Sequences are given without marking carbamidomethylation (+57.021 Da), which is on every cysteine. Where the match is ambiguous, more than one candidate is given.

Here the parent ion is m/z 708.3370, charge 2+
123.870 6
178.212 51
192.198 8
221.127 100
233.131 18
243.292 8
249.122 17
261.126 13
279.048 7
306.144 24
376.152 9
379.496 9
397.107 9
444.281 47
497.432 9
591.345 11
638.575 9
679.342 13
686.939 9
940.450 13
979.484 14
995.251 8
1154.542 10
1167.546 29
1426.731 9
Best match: TFGMDSWFPSLK
Est. probability: 90%
Also possible: none
Modified residues: none
Bond coverage: 5 of 11
Source protein: Pyruvate dehydrogenase E1 component (aceE, A0R0B0)
Location: 559-570
Species: Mycolicibacterium smegmatis
Observed mass: 1414.659 Da
Residues the ladder does not order: T1-F2, D5-W7, P9-K12
Fragment assignments:
- a2+, 221.13
- b2+, 249.12
- b3+, 306.14
- y4+, 444.28
- y5+, 591.35
- y8+, 979.48
- y10+, 1167.55
Likely also present: M(+15.99)LDVNFFDELR/2 at m/z 707.84, with b2+ 261.13, b3+ 376.15, y5+ 679.34, y7+ 940.45, y9+ 1154.54

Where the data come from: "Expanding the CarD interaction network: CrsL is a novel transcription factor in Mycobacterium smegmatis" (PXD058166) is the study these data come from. Species of origin: Mycolicibacterium smegmatis. Sample details: material: cells; genotype: CarD-FLAG; treatment: anhydrotetracycline induction; dose: 1 ng/mL anhydrotetracycline; time: stationary phase (24 h); medium: Middlebrook 7H9 with 0.2% glycerol and 0.05% Tween 80; extract: anti-FLAG immunoprecipitation eluate. Digestion: trypsin. Instrument = Orbitrap Fusion Lumos; fragmentation = HCD.